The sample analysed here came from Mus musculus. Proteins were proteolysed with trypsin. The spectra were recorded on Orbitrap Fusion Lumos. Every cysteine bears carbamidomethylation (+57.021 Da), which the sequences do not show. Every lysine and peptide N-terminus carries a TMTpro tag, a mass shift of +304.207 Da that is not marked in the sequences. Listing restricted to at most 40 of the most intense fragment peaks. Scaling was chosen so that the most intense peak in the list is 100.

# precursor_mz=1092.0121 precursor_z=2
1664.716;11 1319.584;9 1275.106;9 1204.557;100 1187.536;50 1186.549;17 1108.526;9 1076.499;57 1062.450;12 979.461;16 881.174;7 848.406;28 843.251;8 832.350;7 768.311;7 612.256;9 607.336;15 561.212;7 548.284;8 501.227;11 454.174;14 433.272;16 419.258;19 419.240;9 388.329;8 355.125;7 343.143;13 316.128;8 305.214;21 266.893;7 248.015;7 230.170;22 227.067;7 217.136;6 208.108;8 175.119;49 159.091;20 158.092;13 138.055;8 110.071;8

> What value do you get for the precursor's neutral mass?
Evaluating 2 × (m/z − 1.00728) gives 2182.010 Da.

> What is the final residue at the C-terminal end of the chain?
That is arginine (R).

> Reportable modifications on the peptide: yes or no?
None to report.

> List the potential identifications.
NTSEQDQPMGGWEMIR (very high, 99%)

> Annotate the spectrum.
y1	175.119
y3	419.240
y4	548.284
y7	848.406
y9	1076.499
y11	1319.584
b1	419.258
b3	607.336
b6	979.461
y1-NH3	158.092
b8-NH3	1187.536
int WE	316.128
int PMGG	343.143
imm(W)	159.091
tag ion	305.214